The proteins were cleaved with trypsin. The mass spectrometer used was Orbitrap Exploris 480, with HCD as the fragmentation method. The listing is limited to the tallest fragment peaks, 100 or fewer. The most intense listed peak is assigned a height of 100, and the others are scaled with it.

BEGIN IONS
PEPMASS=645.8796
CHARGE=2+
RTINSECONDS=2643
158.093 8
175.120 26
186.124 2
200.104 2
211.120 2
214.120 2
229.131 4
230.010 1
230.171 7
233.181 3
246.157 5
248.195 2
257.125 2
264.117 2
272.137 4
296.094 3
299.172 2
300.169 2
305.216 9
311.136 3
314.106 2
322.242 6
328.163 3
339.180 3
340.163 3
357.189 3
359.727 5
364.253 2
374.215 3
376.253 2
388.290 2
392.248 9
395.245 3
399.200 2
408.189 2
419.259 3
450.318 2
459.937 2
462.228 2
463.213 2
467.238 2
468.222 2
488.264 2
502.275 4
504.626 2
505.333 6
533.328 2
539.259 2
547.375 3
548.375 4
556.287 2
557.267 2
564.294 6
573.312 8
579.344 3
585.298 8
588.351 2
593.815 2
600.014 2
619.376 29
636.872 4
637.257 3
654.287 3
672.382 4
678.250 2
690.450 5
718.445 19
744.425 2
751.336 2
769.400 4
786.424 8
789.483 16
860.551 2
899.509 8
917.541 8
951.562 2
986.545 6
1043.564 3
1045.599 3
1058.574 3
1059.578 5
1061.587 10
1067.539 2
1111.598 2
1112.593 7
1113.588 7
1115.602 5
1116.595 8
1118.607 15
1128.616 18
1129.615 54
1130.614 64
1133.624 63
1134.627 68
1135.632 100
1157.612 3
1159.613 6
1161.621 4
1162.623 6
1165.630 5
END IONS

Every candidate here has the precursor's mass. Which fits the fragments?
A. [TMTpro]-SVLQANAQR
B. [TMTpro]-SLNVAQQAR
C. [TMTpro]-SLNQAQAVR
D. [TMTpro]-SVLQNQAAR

B. Matched fragment ions of the b and y series: 6 for A, 15 for B, 7 for C and 5 for D.

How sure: confident, 99%
Matched peaks:
mz,ion
158.093,y1-NH3
175.120,y1
229.131,y2-NH3
246.157,y2
299.172,VAQ internal
305.216,whole tag
328.163,AQQ internal
357.189,y3-NH3
364.253,a1
374.215,y3
392.248,b1
399.200,AQQA internal
502.275,y4
505.333,b2
556.287,y5-NH3
573.312,y5
619.376,b3
636.872,p-H2O++
672.382,y6
690.450,a4
718.445,b4
769.400,y7-NH3
786.424,y7
789.483,b5
899.509,y8
917.541,b6
1045.599,b7